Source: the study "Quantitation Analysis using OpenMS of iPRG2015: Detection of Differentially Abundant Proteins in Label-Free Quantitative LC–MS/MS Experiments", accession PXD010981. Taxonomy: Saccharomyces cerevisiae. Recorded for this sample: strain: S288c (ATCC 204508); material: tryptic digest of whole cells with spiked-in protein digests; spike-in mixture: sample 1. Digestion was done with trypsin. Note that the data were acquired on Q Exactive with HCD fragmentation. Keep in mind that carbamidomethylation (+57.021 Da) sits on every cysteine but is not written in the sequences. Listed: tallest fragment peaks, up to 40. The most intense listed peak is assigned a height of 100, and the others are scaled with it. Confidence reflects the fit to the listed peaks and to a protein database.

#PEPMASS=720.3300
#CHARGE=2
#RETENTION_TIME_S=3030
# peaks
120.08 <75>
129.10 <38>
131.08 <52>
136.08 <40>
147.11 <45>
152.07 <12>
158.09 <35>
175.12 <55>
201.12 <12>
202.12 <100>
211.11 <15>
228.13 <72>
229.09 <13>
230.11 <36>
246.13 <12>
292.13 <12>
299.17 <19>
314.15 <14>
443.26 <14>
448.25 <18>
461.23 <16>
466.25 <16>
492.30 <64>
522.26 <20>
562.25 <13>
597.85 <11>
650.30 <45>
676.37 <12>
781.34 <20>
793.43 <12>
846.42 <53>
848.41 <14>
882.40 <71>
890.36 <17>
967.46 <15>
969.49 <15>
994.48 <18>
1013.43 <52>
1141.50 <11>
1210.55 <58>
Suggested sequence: LNAQMTMSDSVSR (99%)
Formula: C56H98N18O22S2 | Theoretical neutral mass: 1438.6544 Da | Error: -6.2 ppm | Share of listed intensity explained: 35% | Backbone bonds with an ion: 8 of 12 | Source protein: Eisosome protein SEG1 (SEG1, Q04279) | Residues: 619-631 | Measured neutral mass: 1438.645 Da
Matched peaks: 158.09 = y1-NH3, 175.12 = y1, 211.11 = b2-NH3, 228.13 = b2, 299.17 = b3, 314.15 = internal NAQ, 448.25 = y4, 562.25 = y10-H2O^2, 650.30 = y6, 781.34 = y7, 882.40 = y8, 1013.43 = y9, 1141.50 = y10